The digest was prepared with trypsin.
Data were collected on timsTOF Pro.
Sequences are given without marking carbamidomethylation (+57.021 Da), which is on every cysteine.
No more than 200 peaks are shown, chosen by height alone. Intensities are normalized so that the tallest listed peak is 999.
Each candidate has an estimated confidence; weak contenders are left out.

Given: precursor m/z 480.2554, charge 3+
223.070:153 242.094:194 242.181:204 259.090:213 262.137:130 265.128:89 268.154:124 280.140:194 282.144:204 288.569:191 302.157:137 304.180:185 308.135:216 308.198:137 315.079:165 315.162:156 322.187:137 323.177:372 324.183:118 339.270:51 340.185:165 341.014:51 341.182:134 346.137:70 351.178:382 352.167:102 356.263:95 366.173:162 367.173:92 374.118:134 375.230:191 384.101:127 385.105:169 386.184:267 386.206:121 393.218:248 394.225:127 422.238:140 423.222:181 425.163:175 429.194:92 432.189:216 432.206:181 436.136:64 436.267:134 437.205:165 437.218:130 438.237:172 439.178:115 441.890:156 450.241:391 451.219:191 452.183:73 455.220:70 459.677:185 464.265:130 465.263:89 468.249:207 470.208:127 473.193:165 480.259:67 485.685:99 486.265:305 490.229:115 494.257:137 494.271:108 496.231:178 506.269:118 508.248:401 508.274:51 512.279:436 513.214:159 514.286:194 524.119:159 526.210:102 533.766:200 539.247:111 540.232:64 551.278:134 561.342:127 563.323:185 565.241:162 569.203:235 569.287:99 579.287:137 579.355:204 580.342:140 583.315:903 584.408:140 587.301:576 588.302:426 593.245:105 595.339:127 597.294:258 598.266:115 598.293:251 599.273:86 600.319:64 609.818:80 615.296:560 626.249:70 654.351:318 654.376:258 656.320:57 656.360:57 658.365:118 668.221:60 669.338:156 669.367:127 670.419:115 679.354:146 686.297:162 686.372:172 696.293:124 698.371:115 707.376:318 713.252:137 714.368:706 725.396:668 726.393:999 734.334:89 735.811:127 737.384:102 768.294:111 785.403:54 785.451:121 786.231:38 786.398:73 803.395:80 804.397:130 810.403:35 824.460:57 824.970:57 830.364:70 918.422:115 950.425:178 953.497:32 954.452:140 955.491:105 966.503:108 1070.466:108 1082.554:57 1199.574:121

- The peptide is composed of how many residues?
  13 residues long.

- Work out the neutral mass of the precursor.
  (m/z − 1.00728) × 3 = 1437.744 Da.

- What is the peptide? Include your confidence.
  KLDEEVAAAHLDK
Chance of being right: 0.99

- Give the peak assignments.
  583.32 = y5, 714.37 = b6, 725.40 = y7, 587.30 = a5, 615.30 = b5, 512.28 = y4, 588.30 = a5 isotope, 351.18 = int(AAAH), 654.35 = y6, 707.38 = y7-H2O, 486.27 = b4, 597.29 = b5-H2O, 468.25 = b4-H2O, 242.18 = b2, 280.14 = int(AAH), 375.23 = y3, 686.37 = a6, 340.19 = b3-NH3, 366.17 = int(HLD), 322.19 = int(AHL), 374.12 = int(DEE), 262.14 = y2, 598.27 = b5-NH3, 494.27 = y4-H2O, 429.19 = int(EEVA), 599.27 = b5-NH3 isotope, 824.46 = y8, 1082.55 = y10, 785.40 = b7, 953.50 = y9